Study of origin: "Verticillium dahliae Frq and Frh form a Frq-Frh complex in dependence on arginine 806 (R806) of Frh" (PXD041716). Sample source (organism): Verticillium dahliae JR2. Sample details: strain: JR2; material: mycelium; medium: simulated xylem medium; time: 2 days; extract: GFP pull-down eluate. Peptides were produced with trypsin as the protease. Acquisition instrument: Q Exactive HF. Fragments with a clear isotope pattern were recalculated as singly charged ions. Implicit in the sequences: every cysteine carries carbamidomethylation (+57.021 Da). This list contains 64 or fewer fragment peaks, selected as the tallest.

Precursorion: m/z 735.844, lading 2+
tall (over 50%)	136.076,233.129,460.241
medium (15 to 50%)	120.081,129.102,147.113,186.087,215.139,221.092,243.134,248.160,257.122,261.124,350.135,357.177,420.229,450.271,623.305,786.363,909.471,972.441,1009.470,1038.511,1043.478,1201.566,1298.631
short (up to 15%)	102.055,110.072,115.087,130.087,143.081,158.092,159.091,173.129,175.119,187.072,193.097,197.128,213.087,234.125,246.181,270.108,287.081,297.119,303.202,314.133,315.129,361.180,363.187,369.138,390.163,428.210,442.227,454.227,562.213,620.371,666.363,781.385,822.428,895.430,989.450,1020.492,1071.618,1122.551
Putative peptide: LENAAWYYPDTK
Confidence: highly likely
Chemical formula: C69H95N15O21 | Calculated monoisotopic mass: 1469.6827 Da | Intensity explained: 46% | Backbone bonds with an ion: 10 of 11 | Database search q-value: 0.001 | Protein match: DUF427 domain-containing protein (BJF96_g3489, A0A2J8C8K4) | Protein positions: 69-80 | Precursor neutral mass: 1469.673 Da
Interpreted peaks: 147.113: y1 | 248.160: y2 | 363.187: y3 | 460.241: y4 | 623.305: y5 | 786.363: y6 | 972.441: y7 | 1043.478: y8 | 243.134: b2 | 357.177: b3 | 428.210: b4 | 129.102: y1-H2O | 130.087: y1-NH3 | 442.227: y4-H2O | 215.139: a2 | 257.122: int(NAA) | 297.119: int(ENA-H2O) | 314.133: int(PDT) | 315.129: int(ENA) | 102.055: imm E | 136.076: imm Y | 159.091: imm W